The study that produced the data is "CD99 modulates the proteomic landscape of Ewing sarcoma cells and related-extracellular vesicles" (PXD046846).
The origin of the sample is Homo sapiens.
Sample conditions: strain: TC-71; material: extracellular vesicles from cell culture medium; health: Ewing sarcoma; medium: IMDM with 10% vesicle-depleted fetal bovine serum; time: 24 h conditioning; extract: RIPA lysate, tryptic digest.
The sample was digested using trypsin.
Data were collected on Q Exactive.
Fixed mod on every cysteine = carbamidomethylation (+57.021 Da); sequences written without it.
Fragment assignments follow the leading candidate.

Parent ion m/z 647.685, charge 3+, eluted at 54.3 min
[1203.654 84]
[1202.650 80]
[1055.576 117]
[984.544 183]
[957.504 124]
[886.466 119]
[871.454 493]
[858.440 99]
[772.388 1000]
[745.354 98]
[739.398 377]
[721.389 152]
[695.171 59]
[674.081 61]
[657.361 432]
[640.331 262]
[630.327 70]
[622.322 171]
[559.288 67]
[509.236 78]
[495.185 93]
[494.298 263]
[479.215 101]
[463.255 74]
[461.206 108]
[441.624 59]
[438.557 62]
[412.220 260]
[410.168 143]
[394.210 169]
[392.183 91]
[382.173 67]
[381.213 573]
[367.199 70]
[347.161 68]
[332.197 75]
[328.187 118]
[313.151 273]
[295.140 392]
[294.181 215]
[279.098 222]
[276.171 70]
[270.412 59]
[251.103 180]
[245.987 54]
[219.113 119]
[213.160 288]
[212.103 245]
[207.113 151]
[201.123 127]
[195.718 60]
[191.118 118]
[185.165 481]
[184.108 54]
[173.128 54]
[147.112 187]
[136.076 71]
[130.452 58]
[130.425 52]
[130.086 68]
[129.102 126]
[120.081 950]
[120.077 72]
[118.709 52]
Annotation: 147.112 y_1, 294.181 y_2, 381.213 y_3, 494.298 y_4, 657.361 y_5, 772.388 y_6, 871.454 y_7, 984.544 y_8, 1055.576 y_9, 1202.650 y_10, 213.160 b_2, 328.187 b_3, 640.331 b_6, 739.398 b_7, 886.466 b_8, 957.504 b_9, 129.102 y_1-H2O, 130.086 y_1-NH3, 276.171 y_2-H2O, 622.322 b_6-H2O, 721.389 b_7-H2O, 185.165 a_2, 173.128 internal TV-CO, 184.108 internal PN-CO, 191.118 internal FA-CO, 201.123 internal TV, 212.103 internal PN, 219.113 internal FA, 251.103 internal N[+0.9840]Y-CO, 279.098 internal N[+0.9840]Y, 295.140 internal PNT-H2O, 313.151 internal PNT, 332.197 internal FAL, 392.183 internal N[+0.9840]YI, 412.220 internal PNTV, 479.215 internal N[+0.9840]YIS, 559.288 internal PNTVF, 630.327 internal PNTVFA, 120.081 imm. F, 136.076 imm. Y, 1203.654 y_10 M+1
Rank 1: VLDPNTVFALVN[+0.9840]YISFK - 0.99
Modifications: deamidation on N12; Molecular formula: C93H141N19O26; Intensity explained: 84%; Species: Bos taurus; Measured neutral mass: 1940.033 Da